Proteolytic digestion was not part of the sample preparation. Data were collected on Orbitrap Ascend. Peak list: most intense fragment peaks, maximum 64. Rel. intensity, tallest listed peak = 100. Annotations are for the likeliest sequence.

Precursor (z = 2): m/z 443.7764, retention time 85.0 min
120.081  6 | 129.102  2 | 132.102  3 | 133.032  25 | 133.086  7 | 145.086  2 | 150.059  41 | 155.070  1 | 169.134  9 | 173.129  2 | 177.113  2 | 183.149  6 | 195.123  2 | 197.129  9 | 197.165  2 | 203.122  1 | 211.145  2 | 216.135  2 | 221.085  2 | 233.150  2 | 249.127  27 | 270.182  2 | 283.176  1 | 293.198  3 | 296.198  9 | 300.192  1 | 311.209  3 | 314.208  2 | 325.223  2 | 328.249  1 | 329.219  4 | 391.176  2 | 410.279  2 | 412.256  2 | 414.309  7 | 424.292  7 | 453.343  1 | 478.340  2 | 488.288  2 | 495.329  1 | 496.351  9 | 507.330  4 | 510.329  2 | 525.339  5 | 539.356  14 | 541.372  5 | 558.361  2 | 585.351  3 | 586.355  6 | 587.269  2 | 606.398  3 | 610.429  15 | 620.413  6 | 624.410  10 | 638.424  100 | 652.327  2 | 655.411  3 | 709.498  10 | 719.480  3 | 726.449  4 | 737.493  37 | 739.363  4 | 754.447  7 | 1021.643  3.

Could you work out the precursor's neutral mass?
885.538 Da, found by subtracting 1.00728 from the m/z and multiplying the difference by 2.

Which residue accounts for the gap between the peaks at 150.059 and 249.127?
For a gap of 99.068, the match is valine (V), with residue mass 99.068.

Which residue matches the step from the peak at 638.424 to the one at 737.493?
The gap amounts to 99.069; the matching residue is valine (V) at residue mass 99.068.

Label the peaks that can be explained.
{"y1": 150.059, "y2": 249.127, "b2": 216.135, "b3": 329.219, "b5": 539.356, "b5 2+": 270.182, "b6": 638.424, "b7": 737.493, "b3-H2O": 311.209, "b4-H2O": 424.292, "b6-H2O": 620.413, "b7-H2O": 719.480, "a6": 610.429, "a7": 709.498, "internal-PV-CO": 169.134, "internal-IP-CO": 183.149, "internal-PV": 197.129, "internal-IP": 211.145, "internal-PVV": 296.198, "internal-SII": 314.208}

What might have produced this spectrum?
KSIIPVVM - very likely